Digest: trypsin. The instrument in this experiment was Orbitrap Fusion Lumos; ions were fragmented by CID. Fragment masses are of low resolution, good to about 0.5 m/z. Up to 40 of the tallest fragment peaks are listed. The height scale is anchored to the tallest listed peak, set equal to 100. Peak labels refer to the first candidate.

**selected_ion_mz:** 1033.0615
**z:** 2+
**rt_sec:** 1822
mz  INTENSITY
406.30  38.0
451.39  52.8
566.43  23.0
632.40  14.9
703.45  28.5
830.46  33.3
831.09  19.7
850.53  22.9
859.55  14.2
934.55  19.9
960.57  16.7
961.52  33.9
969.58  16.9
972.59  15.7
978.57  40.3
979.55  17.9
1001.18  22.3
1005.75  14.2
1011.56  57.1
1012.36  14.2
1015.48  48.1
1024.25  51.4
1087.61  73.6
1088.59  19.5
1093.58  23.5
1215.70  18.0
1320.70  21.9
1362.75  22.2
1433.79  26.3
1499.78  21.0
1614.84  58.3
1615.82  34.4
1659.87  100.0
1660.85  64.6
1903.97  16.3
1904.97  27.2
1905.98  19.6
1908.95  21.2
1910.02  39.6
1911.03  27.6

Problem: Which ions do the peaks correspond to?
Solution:
406.30: b1
451.39: y1
566.43: y2
632.40: b3
703.45: y3
830.46: y11++
850.53: y4
859.55: b5
960.57: y5-H2O
961.52: y5-NH3
972.59: b6
978.57: y5
979.55: y5 isotope
1024.25: precursor-H2O++
1087.61: b7
1088.59: b7 isotope
1093.58: y6
1215.70: b8
1320.70: y8
1362.75: b9
1433.79: y9
1499.78: b10
1614.84: b11
1615.82: b11 isotope
1659.87: y11
1660.85: y11 isotope

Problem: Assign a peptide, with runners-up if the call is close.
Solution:
1. (tmtpro)-TPELNLDQFHDK(tmtpro) (confident, 99%)

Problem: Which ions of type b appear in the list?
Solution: b1, b3, b5, b6, b7, b8, b9, b10 and b11.

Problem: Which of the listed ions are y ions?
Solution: y1, y2, y3, y4, y5, y6, y8, y9 and y11.

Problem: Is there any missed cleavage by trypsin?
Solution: Zero.